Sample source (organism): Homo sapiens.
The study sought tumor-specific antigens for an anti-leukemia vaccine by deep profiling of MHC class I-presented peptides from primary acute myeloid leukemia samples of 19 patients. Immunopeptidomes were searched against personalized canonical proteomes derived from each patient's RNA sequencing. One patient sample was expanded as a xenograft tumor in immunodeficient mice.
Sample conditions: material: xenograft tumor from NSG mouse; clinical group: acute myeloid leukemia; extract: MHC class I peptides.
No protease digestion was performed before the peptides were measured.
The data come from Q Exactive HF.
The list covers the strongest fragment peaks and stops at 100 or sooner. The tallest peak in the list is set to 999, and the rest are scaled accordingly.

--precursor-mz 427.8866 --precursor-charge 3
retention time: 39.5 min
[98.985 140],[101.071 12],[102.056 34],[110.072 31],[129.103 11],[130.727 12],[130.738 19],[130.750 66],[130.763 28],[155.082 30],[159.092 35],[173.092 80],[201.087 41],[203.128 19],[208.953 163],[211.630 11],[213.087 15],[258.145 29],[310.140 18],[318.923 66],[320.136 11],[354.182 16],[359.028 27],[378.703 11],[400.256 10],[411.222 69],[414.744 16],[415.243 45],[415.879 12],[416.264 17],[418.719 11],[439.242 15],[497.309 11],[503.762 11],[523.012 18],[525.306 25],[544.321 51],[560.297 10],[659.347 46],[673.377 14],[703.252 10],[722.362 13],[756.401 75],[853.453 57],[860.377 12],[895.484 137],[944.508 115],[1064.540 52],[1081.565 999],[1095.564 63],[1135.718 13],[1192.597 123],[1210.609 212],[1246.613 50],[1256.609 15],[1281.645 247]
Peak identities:
| m/z | ion |
|---|---|
| 560.297 | y4 |
| 673.377 | y5 +I |
| 415.243 | y6(2+) +R |
| 944.508 | y7 +D |
| 1081.565 | y8 +H |
| 1210.609 | y9 +E |
| 201.087 | b2 +AE |
| 722.362 | b6 |
| 1064.540 | y8-NH3 |
| 1192.597 | y9-H2O |
| 320.136 | b3-H2O |
| 173.092 | a2 |
| 1281.645 | p |
| 101.071 | imm(Q) |
| 102.056 | imm(E) |
| 110.072 | imm(H) |
| 159.092 | imm(W) |
Ranked matches: {"AEHDRIARQW": 0.99}
Modifications: none
Monoisotopic mass: 1280.6374 Da
Explained intensity: 59%
Bond coverage: 6 of 9
Taxon: Homo sapiens